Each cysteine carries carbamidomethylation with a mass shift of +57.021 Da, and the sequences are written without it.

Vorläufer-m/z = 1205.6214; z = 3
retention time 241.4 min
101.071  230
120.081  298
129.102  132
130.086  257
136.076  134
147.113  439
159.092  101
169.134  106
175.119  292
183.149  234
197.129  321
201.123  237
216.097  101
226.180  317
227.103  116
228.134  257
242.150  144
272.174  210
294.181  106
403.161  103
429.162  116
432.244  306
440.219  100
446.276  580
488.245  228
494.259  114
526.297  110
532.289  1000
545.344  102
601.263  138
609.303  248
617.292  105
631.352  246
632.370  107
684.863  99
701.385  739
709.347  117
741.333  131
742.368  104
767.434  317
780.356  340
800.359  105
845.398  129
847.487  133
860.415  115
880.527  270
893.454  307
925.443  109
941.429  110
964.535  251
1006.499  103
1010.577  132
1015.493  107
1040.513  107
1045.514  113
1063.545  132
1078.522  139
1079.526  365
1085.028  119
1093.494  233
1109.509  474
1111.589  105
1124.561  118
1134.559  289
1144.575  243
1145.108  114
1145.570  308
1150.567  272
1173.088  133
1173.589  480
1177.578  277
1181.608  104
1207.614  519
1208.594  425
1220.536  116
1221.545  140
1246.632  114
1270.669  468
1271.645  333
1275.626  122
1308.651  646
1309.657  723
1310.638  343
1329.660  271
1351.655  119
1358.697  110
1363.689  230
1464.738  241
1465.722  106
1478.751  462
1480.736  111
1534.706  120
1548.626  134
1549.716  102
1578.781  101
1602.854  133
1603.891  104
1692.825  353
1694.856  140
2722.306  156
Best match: VGQAGLQLLTSSDPPALDSQSAGITGADANFSVWIK, probability 0.90
Elemental formula: C159H252N42O54
Calculated monoisotopic mass: 3613.8264 Da
Protein's organism: Homo sapiens
Observed mass: 3613.842 Da
Stretches of unproven order: V1-L6, Q7-L8, T10-D13, P15-A16, L17-A22, G23-I24, A27-D28, N30-F31, W34-I35
Fragment annotation: 1309.657: y12 13C | 1308.651: y12 | 446.276: y3 | 1207.614: y11 | 1270.669: b13 | 1478.751: y14 | 147.113: y1 | 767.434: b8 | 120.081: F immonium | 1150.567: y10 | 880.527: b9 | 130.086: y1-NH3 | 964.535: y8 | 101.071: Q immonium | 2722.306: b29 | 242.150: internal-AGL | 1173.088: y23^2 | 129.102: a2 | 1124.561: y22^2 | 494.259: internal-PPALD | 526.297: b6 | 1040.513: y20^2 | 632.370: y5 | 545.344: y4 | 216.097: internal-SAG | 159.092: W immonium

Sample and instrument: Sample: Homo sapiens. Peptides were produced with trypsin as the protease. Peptides were fragmented with HCD.